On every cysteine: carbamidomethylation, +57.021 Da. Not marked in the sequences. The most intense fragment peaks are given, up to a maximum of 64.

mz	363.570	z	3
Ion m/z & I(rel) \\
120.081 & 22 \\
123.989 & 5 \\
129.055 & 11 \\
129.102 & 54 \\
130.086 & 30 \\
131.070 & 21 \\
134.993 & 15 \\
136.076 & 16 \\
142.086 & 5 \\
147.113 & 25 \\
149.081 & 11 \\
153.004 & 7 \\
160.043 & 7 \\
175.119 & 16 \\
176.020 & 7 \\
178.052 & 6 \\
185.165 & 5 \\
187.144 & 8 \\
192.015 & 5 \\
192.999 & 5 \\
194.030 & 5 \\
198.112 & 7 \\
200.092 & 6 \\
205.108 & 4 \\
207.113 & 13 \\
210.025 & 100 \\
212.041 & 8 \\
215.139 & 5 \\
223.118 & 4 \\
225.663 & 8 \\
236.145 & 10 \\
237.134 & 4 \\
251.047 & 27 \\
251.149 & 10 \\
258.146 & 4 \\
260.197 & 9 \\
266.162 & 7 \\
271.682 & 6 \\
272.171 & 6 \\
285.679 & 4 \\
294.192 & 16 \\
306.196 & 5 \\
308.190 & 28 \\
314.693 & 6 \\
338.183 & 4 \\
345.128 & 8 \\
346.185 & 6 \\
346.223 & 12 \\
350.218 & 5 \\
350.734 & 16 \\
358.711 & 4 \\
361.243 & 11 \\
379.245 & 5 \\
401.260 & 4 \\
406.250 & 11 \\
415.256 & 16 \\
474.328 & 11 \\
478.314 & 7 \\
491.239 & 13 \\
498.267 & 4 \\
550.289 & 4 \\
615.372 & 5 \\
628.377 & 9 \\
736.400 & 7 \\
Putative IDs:
#1 HKLVHLTLK | almost certain, 99%
Elemental formula: C51H89N15O11
Share of listed intensity explained: 31%
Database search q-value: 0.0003
Residues the ladder does not order: H1-K2
Annotated peaks: y(1) = 147.113; y(2) = 260.197; y(3) = 361.243; y(4) = 474.328; y(5) 2+ = 306.196; b(2) = 266.162; b(3) = 379.245; b(4) = 478.314; b(5) = 615.372; b(5) 2+ = 308.190; b(7) 2+ = 415.256; y(1)-H2O = 129.102; y(1)-NH3 = 130.086; b(7)-H2O 2+ = 406.250; internal LVH = 350.218

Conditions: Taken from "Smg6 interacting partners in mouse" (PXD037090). Taxonomy: Mus musculus. Sample conditions: material: testis lysate; treatment: immunoprecipitation with anti-SMG7. Proteins were proteolysed with trypsin. Setup: LTQ Orbitrap Elite, HCD.